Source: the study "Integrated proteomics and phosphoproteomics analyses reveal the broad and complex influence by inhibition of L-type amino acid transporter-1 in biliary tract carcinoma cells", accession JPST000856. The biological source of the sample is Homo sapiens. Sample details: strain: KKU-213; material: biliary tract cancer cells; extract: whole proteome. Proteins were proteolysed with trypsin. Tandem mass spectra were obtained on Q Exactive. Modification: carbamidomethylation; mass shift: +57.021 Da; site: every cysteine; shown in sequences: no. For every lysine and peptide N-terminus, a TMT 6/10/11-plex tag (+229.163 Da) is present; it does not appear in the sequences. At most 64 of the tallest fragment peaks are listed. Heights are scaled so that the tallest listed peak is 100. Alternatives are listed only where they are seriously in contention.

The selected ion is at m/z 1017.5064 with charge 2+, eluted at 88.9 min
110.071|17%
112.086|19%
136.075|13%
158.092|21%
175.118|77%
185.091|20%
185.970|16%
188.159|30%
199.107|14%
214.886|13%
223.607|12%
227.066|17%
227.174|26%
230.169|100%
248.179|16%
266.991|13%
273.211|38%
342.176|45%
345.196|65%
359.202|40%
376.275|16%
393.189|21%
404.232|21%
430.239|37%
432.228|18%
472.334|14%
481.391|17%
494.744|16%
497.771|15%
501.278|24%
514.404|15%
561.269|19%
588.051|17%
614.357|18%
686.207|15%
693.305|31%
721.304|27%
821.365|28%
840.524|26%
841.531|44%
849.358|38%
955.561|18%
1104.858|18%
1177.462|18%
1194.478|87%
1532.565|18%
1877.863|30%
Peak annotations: 175.118 (y1), 359.202 (y3), 430.239 (y4), 501.278 (y5), 614.357 (y6), 840.524 (y8), 955.561 (y9), 345.196 (b1), 432.228 (b2), 561.269 (b3), 721.304 (b4), 849.358 (b5), 1194.478 (b8), 158.092 (y1-NH3), 342.176 (y3-NH3), 404.232 (a2), 693.305 (a4), 821.365 (a5), 185.091 (internal-PS), 227.174 (internal-IL), 112.086 (imm(R-NH3)), 230.169 (cleaved tag)
Likeliest peptide: DSECQTEDILIAAPSR (confidence 0.99)
Mods: only the fixed ones | Elemental formula: C81[13C]4H141N22[15N]O32S | Share of listed intensity explained: 63% | Source protein: Actin remodeling regulator NHS (NHS, Q6T4R5) | Protein positions: 446-461 | Protein's organism: Homo sapiens | Residues the ladder does not order: T6-E7, P14-S15